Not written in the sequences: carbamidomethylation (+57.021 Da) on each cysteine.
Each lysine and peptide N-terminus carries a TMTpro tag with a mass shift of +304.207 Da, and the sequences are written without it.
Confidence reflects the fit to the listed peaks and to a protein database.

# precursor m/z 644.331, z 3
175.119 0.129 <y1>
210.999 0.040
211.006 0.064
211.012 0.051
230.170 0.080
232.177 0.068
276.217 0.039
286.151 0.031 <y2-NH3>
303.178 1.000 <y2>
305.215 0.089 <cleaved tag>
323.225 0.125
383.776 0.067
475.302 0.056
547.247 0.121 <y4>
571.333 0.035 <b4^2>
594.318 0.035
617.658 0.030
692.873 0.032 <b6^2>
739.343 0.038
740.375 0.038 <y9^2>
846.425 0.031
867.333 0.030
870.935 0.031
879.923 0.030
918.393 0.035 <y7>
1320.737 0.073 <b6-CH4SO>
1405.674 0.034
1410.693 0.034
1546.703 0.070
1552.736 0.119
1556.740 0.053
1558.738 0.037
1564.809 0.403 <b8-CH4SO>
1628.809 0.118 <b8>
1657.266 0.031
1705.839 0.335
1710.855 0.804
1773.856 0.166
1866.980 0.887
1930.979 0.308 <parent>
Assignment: M(ox)KEQQDEDQR
Confidence: 0.99
PTMs: oxidation on M1
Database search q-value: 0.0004
From protein: Calreticulin (CALR, A0A9F2WBT7)
Location: 356-365
Taxon: Python bivittatus
Observed mass: 1929.971 Da

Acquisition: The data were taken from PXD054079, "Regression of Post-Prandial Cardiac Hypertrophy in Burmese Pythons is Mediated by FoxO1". The sample material stems from Python bivittatus. Recorded for this sample: material: heart ventricle tissue; mixed: pooled feeding timepoints (TMT multiplex). The sample was digested using trypsin. The experiment used Q Exactive HF-X as its mass spectrometer. Multiply charged fragments may be listed at their singly charged m/z, since the data were charge-deconvoluted.